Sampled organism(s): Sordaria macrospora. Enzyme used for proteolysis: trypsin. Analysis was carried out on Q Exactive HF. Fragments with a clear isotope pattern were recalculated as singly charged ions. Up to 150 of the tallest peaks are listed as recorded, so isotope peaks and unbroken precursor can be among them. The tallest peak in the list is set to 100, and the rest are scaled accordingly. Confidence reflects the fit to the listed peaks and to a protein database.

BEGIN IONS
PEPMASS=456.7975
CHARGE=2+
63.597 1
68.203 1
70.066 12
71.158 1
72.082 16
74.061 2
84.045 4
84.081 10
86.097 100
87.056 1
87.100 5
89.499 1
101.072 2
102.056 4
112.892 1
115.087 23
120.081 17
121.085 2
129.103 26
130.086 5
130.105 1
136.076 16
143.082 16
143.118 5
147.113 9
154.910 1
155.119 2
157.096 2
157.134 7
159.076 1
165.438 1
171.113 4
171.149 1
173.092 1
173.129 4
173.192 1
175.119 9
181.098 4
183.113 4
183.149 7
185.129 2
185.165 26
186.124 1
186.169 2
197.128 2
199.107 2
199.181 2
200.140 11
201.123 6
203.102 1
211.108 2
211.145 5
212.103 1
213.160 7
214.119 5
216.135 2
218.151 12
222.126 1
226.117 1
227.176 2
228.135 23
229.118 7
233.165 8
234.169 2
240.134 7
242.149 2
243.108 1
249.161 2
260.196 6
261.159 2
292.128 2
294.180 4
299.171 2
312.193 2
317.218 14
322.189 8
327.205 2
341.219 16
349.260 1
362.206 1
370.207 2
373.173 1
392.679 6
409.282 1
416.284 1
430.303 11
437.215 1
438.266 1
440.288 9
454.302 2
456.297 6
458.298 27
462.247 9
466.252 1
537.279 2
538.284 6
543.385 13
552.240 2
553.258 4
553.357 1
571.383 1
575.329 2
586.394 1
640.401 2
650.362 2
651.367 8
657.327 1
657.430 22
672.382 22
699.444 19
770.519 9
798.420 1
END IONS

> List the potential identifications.
* AALNIIVAK | very high, 99%

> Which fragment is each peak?
- V immonium, 72.08
- K-NH3 immonium, 84.08
- L/I immonium, 86.10
- N immonium, 87.06
- L/I immonium M+1, 87.10
- a2, 115.09
- y1-H2O, 129.10
- y1-NH3, 130.09
- y1-H2O M+1, 130.11
- b2, 143.08
- y1, 147.11
- y2-H2O, 200.14
- y2-NH3, 201.12
- y2, 218.15
- internal-ALN, 299.17
- y3, 317.22
- internal-LNI, 341.22
- b4, 370.21
- y4, 430.30
- internal-NIIV, 440.29
- internal-LNII, 454.30
- y5, 543.39
- y6-NH3, 640.40
- y6, 657.43
- y7, 770.52